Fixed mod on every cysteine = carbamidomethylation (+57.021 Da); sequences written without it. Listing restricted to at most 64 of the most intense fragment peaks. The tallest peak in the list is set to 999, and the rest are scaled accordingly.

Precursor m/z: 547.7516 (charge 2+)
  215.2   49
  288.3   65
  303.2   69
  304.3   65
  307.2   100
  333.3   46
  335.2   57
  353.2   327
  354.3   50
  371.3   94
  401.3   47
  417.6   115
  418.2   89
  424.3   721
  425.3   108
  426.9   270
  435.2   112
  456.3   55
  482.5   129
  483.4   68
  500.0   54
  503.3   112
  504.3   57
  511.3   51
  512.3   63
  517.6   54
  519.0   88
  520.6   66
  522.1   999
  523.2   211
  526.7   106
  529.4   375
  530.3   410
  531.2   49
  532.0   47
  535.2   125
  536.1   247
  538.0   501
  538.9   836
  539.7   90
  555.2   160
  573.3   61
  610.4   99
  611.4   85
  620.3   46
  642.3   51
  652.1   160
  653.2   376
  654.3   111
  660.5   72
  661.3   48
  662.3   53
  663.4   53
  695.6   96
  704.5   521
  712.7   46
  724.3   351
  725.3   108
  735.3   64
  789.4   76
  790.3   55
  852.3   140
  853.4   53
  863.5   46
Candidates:
- EIQAMSQCK [almost certain]
Molecular formula: C43H75N13O16S2
Calculated monoisotopic mass: 1093.4896 Da
Bonds covered: 6 of 8
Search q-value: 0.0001
Observed mass: 1093.489 Da
Fragment annotation: 215.2 (a2), 307.2 (y2), 353.2 (b3-H2O), 354.3 (b3-H2O isotope), 371.3 (b3), 424.3 (b4-H2O), 425.3 (b4-H2O isotope), 426.9 (y7++), 435.2 (y3), 522.1 (y4), 523.2 (y4 isotope), 538.9 (precursor-H2O++), 555.2 (b5-H2O), 573.3 (b5), 642.3 (b6-H2O), 653.2 (y5), 654.3 (y5 isotope), 724.3 (y6), 725.3 (y6 isotope), 852.3 (y7), 853.4 (y7 isotope)

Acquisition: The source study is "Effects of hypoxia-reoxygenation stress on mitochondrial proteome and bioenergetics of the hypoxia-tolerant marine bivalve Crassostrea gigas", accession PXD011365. The analysed material came from Magallana gigas. Experimental condition: material: gill mitochondria; extract: phosphoprotein-enriched mitochondrial proteins. Protein digestion was performed with trypsin. Fragment m/z values are accurate only to about 0.5.